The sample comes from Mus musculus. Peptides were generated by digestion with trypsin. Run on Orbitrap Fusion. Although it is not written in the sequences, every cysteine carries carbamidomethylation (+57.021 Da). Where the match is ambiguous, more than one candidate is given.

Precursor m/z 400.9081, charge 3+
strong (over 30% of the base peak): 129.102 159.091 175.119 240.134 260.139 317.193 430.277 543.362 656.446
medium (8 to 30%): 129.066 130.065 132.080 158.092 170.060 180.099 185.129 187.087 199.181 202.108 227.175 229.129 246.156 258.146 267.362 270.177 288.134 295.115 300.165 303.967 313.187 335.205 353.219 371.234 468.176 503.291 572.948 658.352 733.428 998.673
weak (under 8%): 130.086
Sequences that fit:
- TWEKLLLAAR 0.99
Formula: C56H93N15O14 | Calculated monoisotopic mass: 1199.7026 Da | Share of listed intensity explained: 65% | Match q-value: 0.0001 | Protein match: Small ribosomal subunit protein uS2 (Rpsa, P14206) | Residues: 54-63 | Organism: Mus musculus | Observed mass: 1199.702 Da
Ions assigned: 158.092: y1-NH3, 159.091: immonium W, 175.119: y1, 185.129: int(LA), 199.181: int(LL-CO), 227.175: int(LL), 229.129: y2-NH3, 240.134: int(EK-H2O), 246.156: y2, 258.146: int(EK), 260.139: a2, 288.134: b2, 300.165: y3-NH3, 317.193: y3, 430.277: y4, 543.362: y5, 656.446: y6, 658.352: b5